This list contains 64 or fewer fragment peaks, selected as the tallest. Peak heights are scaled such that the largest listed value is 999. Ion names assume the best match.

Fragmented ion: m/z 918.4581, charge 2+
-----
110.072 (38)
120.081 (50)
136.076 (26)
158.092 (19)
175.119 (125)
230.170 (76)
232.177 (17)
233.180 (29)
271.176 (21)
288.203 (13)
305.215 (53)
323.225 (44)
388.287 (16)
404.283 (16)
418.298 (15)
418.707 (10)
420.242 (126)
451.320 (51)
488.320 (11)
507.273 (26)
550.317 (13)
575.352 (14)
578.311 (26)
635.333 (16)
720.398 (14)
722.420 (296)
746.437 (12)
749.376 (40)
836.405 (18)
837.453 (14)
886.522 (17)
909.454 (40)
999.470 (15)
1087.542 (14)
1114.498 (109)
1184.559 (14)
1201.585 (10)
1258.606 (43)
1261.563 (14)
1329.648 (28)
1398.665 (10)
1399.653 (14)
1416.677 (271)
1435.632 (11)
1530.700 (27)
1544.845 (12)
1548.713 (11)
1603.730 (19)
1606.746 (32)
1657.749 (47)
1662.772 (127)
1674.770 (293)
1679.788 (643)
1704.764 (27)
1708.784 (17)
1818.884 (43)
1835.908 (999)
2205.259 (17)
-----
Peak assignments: 175.119 y1 +R, 288.203 y2 +I, 488.320 y4 +SL, 575.352 y5 +S, 722.420 y6 +F, 837.453 y7 +D, 1087.542 y9 +SY, 1201.585 y10 +N, 1258.606 y11 +G, 1329.648 y12 +A, 1416.677 y13 +S, 420.242 b1 +[TMTpro]-D, 507.273 b2 +S, 578.311 b3 +A, 635.333 b4 +G, 749.376 b5 +N, 836.405 b6 +S, 999.470 b7 +Y, 1114.498 b8 +D, 1261.563 b9 +F, 1435.632 b11 +SS, 1548.713 b12 +L, 158.092 y1-NH3, 271.176 y2-NH3, 1184.559 y10-NH3, 1398.665 y13-H2O, 1399.653 y13-NH3, 1530.700 b12-H2O, 550.317 a3, 909.454 precursor-H2O++, 1835.908 precursor, 120.081 F immonium, 136.076 Y immonium, 305.215 intact tag
Interpretation: [TMTpro]-DSAGNSYDFSSLIR - 0.99
Precursor mass error: -0.3 ppm; Matched intensity: 61%; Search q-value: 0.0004; Protein match: Cation-independent mannose-6-phosphate receptor (IGF2R, A0A9F2WI82); Protein positions: 1364-1377; Neutral mass: 1834.902 Da

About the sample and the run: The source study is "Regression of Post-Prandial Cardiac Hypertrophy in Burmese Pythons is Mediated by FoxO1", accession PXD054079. Material from Python bivittatus was analysed. Experimental condition: material: heart ventricle tissue; mixed: pooled feeding timepoints (TMT multiplex). The sample was digested using trypsin. The instrument used was Q Exactive HF-X. Multiply charged fragments may be listed at their singly charged m/z, since the data were charge-deconvoluted.